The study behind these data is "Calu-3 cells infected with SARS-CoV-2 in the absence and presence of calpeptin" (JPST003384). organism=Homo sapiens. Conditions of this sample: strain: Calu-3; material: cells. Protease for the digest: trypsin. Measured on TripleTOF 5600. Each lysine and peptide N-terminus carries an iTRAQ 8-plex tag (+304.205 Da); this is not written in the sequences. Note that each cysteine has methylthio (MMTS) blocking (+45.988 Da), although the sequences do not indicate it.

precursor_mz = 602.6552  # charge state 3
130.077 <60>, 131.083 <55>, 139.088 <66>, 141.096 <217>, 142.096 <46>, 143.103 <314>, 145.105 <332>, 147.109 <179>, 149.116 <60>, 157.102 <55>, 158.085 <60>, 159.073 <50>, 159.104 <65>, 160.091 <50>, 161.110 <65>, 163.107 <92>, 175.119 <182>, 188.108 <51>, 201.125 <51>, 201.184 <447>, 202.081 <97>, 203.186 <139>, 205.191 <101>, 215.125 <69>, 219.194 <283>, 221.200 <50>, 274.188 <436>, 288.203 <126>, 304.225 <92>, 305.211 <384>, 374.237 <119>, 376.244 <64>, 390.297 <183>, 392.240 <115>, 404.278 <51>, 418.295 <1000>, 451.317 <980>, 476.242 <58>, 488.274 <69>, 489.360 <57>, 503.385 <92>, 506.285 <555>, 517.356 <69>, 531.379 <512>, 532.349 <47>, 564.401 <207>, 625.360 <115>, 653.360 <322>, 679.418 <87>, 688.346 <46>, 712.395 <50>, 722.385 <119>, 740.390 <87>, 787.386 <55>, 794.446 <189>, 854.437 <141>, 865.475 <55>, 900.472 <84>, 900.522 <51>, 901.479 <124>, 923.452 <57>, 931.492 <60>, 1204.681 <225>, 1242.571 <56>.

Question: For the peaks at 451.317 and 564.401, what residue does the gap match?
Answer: The observed gap, 113.084, agrees with the residue mass of leucine or isoleucine (L/I), 113.084.

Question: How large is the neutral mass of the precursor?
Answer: 1804.944 Da. Working: subtract the proton mass 1.00728 from the m/z, then multiply by 3.

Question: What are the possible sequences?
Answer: SNFSNSADDIK
Est. probability: 99%

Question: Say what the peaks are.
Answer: y1 = 451.317; y2 = 564.401; y3 = 679.418; y4 = 794.446; b1 = 392.240; b2 = 506.285; b3 = 653.360; b4 = 740.390; b5 = 854.437; b9 = 1242.571; y2-NH3++ = 274.188; b2-H2O = 488.274; b4-H2O = 722.385; b6-H2O = 923.452; a3 = 625.360; a4 = 712.395; tag ion = 305.211

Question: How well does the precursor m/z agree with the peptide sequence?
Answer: Calculation gives m/z 602.6545, hence an error of +1.2 ppm.

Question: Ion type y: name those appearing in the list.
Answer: y1, y2, y3 and y4.